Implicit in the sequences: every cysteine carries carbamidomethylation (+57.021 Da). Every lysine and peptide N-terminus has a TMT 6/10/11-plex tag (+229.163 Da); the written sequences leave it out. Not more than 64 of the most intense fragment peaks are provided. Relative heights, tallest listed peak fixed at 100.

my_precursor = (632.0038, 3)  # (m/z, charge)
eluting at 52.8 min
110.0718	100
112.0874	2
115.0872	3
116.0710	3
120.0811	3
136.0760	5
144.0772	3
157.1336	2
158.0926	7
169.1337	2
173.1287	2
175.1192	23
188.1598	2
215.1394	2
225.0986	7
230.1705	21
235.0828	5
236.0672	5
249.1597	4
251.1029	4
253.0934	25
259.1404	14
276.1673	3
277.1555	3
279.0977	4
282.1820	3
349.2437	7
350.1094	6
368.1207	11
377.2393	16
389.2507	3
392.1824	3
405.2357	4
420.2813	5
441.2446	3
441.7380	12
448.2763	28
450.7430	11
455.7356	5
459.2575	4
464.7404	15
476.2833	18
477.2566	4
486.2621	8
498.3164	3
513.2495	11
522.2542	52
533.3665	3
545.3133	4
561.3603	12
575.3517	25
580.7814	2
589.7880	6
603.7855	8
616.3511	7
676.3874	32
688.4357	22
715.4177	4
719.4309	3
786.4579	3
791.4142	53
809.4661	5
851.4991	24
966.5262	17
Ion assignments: imm. H 110.0718, imm. R-NH3 112.0874, imm. F 120.0811, imm. Y 136.0760, y1-NH3+ 158.0926, y1+ 175.1192, LT internal 215.1394, DH-CO internal 225.0986, cleaved tag 230.1705, YL-CO internal 249.1597, DY-CO internal 251.1029, DH internal 253.0934, y2-NH3+ 259.1404, y2+ 276.1673, YL internal 277.1555, DY internal 279.0977, a1+ 349.2437, DDH internal 368.1207, b1+ 377.2393, y3+ 389.2507, DYL internal 392.1824, a2+ 420.2813, b2+ 448.2763, b6-H2O++ 455.7356, y4-NH3+ 459.2575, b6++ 464.7404, y4+ 476.2833, b7-H2O++ 513.2495, b7++ 522.2542, a3+ 533.3665, b3+ 561.3603, y5+ 575.3517, b8++ 603.7855, b4+ 676.3874, y6+ 688.4357, b5+ 791.4142, y7+ 851.4991, y8+ 966.5262
Proposed peptide: FAIDDHDYLVSLTR
Estimated probability: 99%
Formula: C83[13C]4H133N20[15N]O26; Theoretical neutral mass: 1892.9835 Da; Error: +3.2 ppm; Matched intensity: 84%; Bonds covered: 13 of 13; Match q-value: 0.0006; From protein: Phosphatidylinositol 5-phosphate 4-kinase type-2 gamma (Pip4k2c, Q91XU3); Species: Mus musculus; Residues the ladder does not order: none

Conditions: The sample originates from Mus musculus. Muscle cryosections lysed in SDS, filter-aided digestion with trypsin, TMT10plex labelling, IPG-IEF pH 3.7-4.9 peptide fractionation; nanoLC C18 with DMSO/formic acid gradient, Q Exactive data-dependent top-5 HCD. Sample conditions: strain: C57BL/6 background; material: tibialis anterior muscle; health: mixed: healthy and Duchenne muscular dystrophy models; multiplexed genotypes: wild type, mdx, mdx52 (3 mice each); fraction: IEF fraction 37. Enzyme used for proteolysis: trypsin. The instrument in this experiment was Q Exactive; ions were fragmented by HCD.